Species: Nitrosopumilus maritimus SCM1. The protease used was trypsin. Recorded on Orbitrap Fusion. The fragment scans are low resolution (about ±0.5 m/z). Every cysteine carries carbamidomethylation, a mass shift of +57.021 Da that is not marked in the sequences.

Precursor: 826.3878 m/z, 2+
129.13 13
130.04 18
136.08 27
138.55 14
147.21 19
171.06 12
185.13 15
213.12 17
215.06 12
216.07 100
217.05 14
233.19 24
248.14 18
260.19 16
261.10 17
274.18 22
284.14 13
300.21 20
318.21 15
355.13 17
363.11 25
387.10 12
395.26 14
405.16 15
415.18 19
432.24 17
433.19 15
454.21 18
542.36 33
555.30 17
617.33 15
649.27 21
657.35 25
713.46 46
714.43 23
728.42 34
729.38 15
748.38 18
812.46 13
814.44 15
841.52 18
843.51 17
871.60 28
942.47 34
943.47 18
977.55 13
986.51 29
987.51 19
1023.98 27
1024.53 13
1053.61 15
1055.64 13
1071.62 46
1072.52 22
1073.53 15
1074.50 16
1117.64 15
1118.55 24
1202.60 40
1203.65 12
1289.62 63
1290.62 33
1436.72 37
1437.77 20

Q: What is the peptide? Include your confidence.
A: TNFSMETLADFFTK
Estimated confidence: 0.99

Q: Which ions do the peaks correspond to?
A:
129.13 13 y1-H2O+
130.04 18 ?
136.08 27 ?
138.55 14 ?
147.21 19 y1+
171.06 12 ?
185.13 15 ?
213.12 17 ?
215.06 12 ?
216.07 100 b2+
217.05 14 ?
233.19 24 ?
248.14 18 y2+
260.19 16 ?
261.10 17 ?
274.18 22 ?
284.14 13 ?
300.21 20 ?
318.21 15 ?
355.13 17 ?
363.11 25 b3+
387.10 12 ?
395.26 14 y3+
405.16 15 ?
415.18 19 ?
432.24 17 b4-H2O+
433.19 15 ?
454.21 18 ?
542.36 33 y4+
555.30 17 ?
617.33 15 ?
649.27 21 ?
657.35 25 y5+
713.46 46 ?
714.43 23 ?
728.42 34 y6+
729.38 15 y6+ isotope
748.38 18 ?
812.46 13 ?
814.44 15 ?
841.52 18 y7+
843.51 17 ?
871.60 28 ?
942.47 34 y8+
943.47 18 y8+ isotope
977.55 13 b9-H2O+
986.51 29 ?
987.51 19 ?
1023.98 27 ?
1024.53 13 ?
1053.61 15 ?
1055.64 13 ?
1071.62 46 y9+
1072.52 22 y9+ isotope
1073.53 15 ?
1074.50 16 ?
1117.64 15 ?
1118.55 24 ?
1202.60 40 y10+
1203.65 12 y10+ isotope
1289.62 63 y11+
1290.62 33 y11+ isotope
1436.72 37 y12+
1437.77 20 y12+ isotope